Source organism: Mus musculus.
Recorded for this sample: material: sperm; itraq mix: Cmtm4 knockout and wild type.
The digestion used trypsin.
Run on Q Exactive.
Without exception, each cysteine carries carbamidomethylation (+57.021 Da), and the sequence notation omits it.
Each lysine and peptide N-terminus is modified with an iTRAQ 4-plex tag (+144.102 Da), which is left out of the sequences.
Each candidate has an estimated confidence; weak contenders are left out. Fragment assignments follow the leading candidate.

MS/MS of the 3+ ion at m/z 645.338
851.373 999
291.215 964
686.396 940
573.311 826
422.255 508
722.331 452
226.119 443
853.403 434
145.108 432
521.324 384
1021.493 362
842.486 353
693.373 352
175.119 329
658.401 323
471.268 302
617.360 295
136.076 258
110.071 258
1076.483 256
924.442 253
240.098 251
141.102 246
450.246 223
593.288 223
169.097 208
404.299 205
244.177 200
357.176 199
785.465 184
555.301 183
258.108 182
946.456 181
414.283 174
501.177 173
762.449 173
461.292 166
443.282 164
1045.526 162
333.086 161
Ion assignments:
* 291.215 = y1 +K
* 422.255 = y2 +M
* 521.324 = y3 +V
* 693.373 = y5 +GD
* 853.403 = y6 +C
* 924.442 = y7 +A
* 1021.493 = y8 +P
* 573.311 = b5
* 686.396 = b6 +L
* 785.465 = b7 +V
* 842.486 = b8 +G
* 555.301 = b5-18
* 658.401 = a6
* 141.102 = int AP-28
* 169.097 = int AP
* 226.119 = int GAP
* 333.086 = int CGD
* 501.177 = int PACGD
* 145.108 = cleaved tag
Top candidate: NVGTGLVGAPACGDVMK [very high, 99%]
Formula: C76[13C]6H140N22[15N]2O25S2; Share of listed intensity explained: 58%; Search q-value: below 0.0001; Protein: Iron-sulfur cluster assembly enzyme ISCU (Iscu, Q9D7P6); Stretches of unproven order: N1-G5, G13-D14